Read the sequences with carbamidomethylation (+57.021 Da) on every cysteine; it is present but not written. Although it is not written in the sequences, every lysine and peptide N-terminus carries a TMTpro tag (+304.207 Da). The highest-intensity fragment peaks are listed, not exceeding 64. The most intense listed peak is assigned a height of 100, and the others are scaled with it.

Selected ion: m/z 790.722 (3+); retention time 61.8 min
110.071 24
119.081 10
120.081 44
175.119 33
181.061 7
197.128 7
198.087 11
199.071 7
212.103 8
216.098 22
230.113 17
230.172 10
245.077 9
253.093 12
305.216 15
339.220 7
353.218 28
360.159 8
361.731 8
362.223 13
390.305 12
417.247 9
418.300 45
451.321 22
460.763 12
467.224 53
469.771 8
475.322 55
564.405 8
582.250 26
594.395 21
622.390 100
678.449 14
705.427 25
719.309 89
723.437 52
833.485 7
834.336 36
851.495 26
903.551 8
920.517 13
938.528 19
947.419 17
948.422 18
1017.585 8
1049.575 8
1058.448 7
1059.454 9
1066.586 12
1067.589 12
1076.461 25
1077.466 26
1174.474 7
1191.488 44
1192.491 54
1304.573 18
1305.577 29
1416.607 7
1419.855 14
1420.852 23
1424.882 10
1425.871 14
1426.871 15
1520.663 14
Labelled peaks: immonium H (110.071); immonium F (120.081); y1+ (175.119); internal QS-H2O (198.087); internal TQ-H2O (212.103); internal QS (216.098); internal TQ (230.113); internal DE (245.077); internal DH (253.093); cleaved tag (305.216); y5++ (360.159); a1+ (390.305); b1+ (418.300); y3+ (467.224); b2+ (475.322); y4+ (582.250); a3+ (594.395); b3+ (622.390); b4-H2O+ (705.427); y5+ (719.309); b4+ (723.437); b5-H2O+ (833.485); y6+ (834.336); b5+ (851.495); b6-H2O+ (920.517); b6+ (938.528); y7+ (947.419); y15++ (948.422); y8-H2O+ (1058.448); y8-H2O+ iso1 (1059.454); b7+ (1066.586); b7+ iso1 (1067.589); y8+ (1076.461); y8+ iso1 (1077.466); y9-NH3+ (1174.474); y9+ (1191.488); y9+ iso1 (1192.491); y10+ (1304.573); y10+ iso1 (1305.577)
Candidates:
  LGFTQSQIDEIDHDYER (confident, 99%)
Modifications: only the fixed ones; Intensity explained: 78%; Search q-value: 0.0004; Protein: Receptor-interacting serine/threonine-protein kinase 1 (RIPK1, Q13546); Residues: 605-621

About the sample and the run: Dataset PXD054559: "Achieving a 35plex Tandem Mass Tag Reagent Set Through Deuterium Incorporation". This one is from Homo sapiens. Cell lysis in 8 M urea/EPPS, reduction (TCEP), alkylation (iodoacetamide), chloroform-methanol precipitation, Lys-C/trypsin digestion, TMTpro/TMTproD labelling with bridge channel, pooling, Sep-Pak desalting; Orbitrap Exploris 480 / Eclipse LC-MS/MS. Proteolysis: trypsin. MS2 fragmentation method: HCD.